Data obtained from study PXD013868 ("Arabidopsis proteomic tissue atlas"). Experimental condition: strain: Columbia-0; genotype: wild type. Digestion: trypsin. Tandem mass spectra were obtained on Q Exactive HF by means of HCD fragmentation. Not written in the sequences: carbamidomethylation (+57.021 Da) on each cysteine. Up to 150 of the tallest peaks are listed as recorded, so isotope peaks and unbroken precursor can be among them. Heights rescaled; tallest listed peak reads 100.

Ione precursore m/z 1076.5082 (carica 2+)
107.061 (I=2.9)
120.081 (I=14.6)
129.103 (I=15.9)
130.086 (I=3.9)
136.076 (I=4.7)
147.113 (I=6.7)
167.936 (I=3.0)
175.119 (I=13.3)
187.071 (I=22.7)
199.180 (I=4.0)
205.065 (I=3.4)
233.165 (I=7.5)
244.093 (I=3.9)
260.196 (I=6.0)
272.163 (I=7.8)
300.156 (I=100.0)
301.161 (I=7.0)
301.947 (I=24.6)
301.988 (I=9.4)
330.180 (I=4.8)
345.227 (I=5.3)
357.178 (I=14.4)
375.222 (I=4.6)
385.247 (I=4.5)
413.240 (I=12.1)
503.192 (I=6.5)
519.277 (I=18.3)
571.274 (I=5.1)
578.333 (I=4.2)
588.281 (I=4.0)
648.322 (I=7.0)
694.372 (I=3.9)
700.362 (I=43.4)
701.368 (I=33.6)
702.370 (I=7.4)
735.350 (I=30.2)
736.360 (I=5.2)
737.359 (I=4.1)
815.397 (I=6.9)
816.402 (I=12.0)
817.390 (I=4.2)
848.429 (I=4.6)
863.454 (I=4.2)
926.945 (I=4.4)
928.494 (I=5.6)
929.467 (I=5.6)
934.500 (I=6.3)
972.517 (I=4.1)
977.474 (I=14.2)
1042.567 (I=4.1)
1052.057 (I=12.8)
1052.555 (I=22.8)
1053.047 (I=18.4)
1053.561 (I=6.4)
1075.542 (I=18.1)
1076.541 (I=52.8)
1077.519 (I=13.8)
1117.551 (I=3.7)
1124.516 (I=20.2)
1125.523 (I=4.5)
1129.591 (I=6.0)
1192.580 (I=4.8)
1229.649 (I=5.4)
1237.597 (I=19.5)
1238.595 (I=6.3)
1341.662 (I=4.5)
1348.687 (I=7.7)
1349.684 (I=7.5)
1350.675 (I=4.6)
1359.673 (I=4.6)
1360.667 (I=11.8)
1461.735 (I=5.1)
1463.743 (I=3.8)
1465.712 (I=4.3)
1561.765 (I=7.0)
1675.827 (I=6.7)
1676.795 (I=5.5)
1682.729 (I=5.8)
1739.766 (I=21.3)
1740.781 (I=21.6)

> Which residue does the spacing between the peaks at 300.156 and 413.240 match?
A residue mass of 113.084, that of leucine or isoleucine (L/I), matches the observed gap of 113.084.

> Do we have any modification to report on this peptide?
Yes, modified as follows: oxidation on M11.

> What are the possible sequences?
1. GELIGGCDIIM[+15.9949]ELSESGDLK [confident, 99%]

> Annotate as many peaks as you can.
b3 300.156, y7 735.350, b2 187.071, y16 isotope 1740.781, y16 1739.766, y10 1124.516, y11 1237.597, y5 519.277, y1-H2O 129.103, y9 977.474, b4 413.240, a3 272.163, y6 648.322, b3 isotope 301.161, y1 147.113, y11 isotope 1238.595, y2 260.196, y7 isotope 736.360, y3 375.222, y8 848.429, y10 isotope 1125.523, a4 385.247, y17^2 926.945, y13 1465.712, y7 2nd isotope 737.359, y1-NH3 130.086

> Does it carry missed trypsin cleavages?
No site was missed.

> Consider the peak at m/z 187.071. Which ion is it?
m/z 187.071 represents b2, namely the first 2 residues (GE), charge 1+.

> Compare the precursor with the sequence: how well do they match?
theoretical_mz=1076.5110; error=-2.6 ppm.

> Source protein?
Monothiol glutaredoxin-S17 (GRXS17, Q9ZPH2), residues 464 to 483; it is shared, with other genes numbering 2.